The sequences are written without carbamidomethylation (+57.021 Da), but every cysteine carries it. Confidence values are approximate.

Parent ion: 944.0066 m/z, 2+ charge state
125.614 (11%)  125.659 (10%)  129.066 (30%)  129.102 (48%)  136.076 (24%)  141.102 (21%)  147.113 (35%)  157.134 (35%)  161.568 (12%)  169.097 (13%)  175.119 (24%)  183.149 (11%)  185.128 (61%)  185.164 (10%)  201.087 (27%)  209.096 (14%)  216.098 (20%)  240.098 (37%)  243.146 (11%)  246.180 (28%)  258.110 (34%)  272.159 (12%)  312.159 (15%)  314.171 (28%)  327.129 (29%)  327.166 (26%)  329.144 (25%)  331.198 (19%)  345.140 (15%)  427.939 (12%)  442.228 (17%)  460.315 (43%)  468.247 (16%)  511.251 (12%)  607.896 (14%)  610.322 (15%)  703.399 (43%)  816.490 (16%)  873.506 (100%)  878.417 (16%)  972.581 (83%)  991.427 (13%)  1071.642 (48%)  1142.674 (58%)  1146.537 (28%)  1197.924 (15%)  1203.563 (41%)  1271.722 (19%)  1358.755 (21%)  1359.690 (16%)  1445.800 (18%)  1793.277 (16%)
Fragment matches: 147.113 y1 +K; 246.180 y2 +V; 460.315 y4 +TI; 703.399 y6 +QD; 816.490 y7 +I; 873.506 y8 +G; 972.581 y9 +V; 1071.642 y10 +V; 1142.674 y11 +A; 1271.722 y12 +E; 1358.755 y13 +S; 1445.800 y14 +S; 185.128 b2 +LA; 314.171 b3 +E; 442.228 b4 +Q; 129.102 y1-18; 511.251 b5-18; 157.134 a2; 201.087 internal AE; 216.098 internal QS; 240.098 internal EQ-18; 258.110 internal EQ; 327.129 internal EQS-18; 329.144 internal AEQ; 345.140 internal EQS
Best candidate: LAEQSSEAVVGIQDTIVK
Match confidence: 0.99
Alternatives: -
Theoretical neutral mass: 1885.9997 Da | Mass error: -0.5 ppm | Intensity explained: 66% | Cleavages seen: 14 of 17 | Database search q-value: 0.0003 | Order not shown by the fragments: L1-A2, Q13-D14, T15-I16

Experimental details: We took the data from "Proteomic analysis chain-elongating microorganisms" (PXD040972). Conditions of this sample: organism: Clostridium kluyveri-dominated enrichment culture; material: cell pellet; medium: mineral medium. The protease here was trypsin. Recorded with HCD fragmentation (instrument: Q Exactive).